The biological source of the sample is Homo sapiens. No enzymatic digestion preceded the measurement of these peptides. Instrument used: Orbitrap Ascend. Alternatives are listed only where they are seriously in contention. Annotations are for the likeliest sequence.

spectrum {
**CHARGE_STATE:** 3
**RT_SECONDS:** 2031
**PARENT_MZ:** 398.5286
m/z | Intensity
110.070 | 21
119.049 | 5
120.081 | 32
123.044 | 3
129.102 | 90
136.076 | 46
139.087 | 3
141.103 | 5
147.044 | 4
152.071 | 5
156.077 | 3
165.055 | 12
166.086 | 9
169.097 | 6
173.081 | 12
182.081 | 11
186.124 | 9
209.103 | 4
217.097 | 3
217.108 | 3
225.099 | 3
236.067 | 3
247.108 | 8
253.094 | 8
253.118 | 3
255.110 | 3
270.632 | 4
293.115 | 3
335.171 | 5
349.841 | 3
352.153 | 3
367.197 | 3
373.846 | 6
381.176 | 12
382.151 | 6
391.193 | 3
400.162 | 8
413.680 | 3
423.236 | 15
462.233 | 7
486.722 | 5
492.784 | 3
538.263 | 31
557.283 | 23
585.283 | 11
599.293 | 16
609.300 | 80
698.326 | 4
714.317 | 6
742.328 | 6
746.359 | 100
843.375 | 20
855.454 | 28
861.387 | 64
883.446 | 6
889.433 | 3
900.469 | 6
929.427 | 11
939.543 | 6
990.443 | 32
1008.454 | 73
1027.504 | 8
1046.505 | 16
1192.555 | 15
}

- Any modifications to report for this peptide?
  No reportable modification.

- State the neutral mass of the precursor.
  A neutral mass of 1192.564 Da follows from (m/z − 1.00728) × 3.

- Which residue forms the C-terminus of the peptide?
  Phenylalanine, i.e. F.

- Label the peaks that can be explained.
  - 166.086: y1 +F
- 423.236: y3 +RT
- 538.263: y4 +D
- 609.300: y5 +A
- 746.359: y6 +H
- 861.387: y7 +D
- 1008.454: y8 +F
- 186.124: b2 +GK
- 585.283: b5 +FDH
- 843.375: y7-18
- 990.443: y8-18
- 169.097: b2-17
- 557.283: a5
- 209.103: internal-HA
- 225.099: internal-DH-28
- 253.094: internal-DH
- 400.162: internal-FDH
- 110.070: H immonium
- 120.081: F immonium

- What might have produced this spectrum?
  GKFDHADRTF
Confidence in the match: 99%